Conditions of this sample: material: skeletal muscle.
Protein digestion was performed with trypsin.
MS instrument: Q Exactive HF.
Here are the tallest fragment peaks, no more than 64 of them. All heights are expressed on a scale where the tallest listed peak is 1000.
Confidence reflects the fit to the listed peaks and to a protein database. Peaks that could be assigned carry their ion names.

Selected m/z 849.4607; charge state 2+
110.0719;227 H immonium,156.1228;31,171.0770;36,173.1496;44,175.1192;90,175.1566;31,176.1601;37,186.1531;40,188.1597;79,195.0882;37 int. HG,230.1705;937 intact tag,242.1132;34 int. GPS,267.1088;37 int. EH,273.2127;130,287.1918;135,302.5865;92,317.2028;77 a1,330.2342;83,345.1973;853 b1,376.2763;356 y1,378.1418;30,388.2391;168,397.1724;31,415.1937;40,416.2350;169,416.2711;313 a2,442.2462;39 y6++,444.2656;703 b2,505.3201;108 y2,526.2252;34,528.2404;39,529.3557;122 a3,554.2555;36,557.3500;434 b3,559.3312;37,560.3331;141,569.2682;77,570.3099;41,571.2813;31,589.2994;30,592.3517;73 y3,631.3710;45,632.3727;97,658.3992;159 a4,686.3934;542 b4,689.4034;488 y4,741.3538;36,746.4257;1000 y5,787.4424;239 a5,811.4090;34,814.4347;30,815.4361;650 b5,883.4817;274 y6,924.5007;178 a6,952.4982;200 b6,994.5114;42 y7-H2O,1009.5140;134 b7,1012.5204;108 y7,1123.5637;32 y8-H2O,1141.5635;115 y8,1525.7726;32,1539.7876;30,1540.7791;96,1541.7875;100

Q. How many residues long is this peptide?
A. 11 residues long.

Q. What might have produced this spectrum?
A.
* [+229.1629]-DVIEEHGPSEK[+229.1629] (confident)

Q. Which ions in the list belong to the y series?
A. y1, y2, y3, y4, y5, y6, y7 and y8.

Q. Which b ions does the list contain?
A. b1, b2, b3, b4, b5, b6 and b7.

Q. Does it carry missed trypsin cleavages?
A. Zero.

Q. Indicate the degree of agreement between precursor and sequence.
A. +1.8 ppm, based on a calculated m/z of 849.4592.